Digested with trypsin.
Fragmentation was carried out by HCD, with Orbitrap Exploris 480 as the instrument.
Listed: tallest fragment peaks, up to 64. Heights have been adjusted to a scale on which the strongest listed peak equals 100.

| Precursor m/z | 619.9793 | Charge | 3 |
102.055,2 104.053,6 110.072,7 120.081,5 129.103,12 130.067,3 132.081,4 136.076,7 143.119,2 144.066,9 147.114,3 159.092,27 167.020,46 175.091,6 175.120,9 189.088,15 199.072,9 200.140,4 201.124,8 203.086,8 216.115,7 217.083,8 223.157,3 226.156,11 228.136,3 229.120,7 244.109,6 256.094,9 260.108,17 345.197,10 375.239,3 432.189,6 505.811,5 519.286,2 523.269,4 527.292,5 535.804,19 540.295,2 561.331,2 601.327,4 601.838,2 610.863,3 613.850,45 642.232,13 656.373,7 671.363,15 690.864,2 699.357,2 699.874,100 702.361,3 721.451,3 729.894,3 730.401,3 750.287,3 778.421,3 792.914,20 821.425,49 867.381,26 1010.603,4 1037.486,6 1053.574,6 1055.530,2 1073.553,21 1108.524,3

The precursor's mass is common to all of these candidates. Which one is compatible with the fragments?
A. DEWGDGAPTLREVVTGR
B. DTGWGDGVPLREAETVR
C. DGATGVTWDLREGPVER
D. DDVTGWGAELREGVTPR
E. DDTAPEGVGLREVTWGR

DTGWGDGVPLREAETVR, labeled B. Match counts for b and y ions: 1 for A, 9 for B, 1 for C, 1 for D and 1 for E.

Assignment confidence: high, 99%
Assigned peaks: y1 175.120, y3 375.239, y9++ 535.804, y11++ 613.850, y12++ 671.363, y13++ 699.874, y14++ 792.914, y15++ 821.425, b2 217.083, y9-NH3 1053.574, y9-NH3++ 527.292, y13-H2O++ 690.864, b2-H2O 199.072, b3-H2O 256.094, a2 189.088, internal TV 201.124, internal GW-CO 216.115, internal GW 244.109, immonium E 102.055, immonium W 159.092